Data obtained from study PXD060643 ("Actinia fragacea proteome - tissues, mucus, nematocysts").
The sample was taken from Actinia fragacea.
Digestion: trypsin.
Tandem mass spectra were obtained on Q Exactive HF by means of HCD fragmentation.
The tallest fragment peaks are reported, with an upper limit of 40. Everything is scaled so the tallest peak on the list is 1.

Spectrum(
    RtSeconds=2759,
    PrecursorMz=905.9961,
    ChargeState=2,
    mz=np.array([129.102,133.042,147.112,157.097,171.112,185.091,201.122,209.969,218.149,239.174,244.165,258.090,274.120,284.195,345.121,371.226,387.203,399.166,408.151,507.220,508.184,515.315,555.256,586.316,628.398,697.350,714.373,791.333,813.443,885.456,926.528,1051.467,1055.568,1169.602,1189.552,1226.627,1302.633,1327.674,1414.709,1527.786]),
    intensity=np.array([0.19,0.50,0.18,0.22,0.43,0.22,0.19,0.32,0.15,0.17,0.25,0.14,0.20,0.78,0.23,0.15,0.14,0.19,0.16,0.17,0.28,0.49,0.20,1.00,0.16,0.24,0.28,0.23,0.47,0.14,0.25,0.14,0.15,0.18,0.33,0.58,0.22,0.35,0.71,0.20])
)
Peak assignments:
- y1+ +K, 147.112
- y2+ +P, 244.165
- y6+, 586.316
- y7+ +Q, 714.373
- y8+ +V, 813.443
- y9+ +I, 926.528
- y10+ +E, 1055.568
- y11+ +N, 1169.602
- y12+ +G, 1226.627
- y13+ +T, 1327.674
- y14+ +S, 1414.709
- y15+ +L, 1527.786
- b2+ +VA, 171.112
- b3+ +I, 284.195
- b9+, 885.456
- y1-H2O+, 129.102
- y7-NH3+, 697.350
- internal-SP-CO, 157.097
- internal-SP, 185.091
- internal-LS, 201.122
Hits:
1) VAILSTGNEIVQPTGSPK - 99%
Molecular formula: C79H135N21O27; Theoretical neutral mass: 1809.9836 Da; Bonds covered: 13 of 17; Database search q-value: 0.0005; Observed mass: 1809.978 Da; Residues the ladder does not order: V1-A2, P13-S16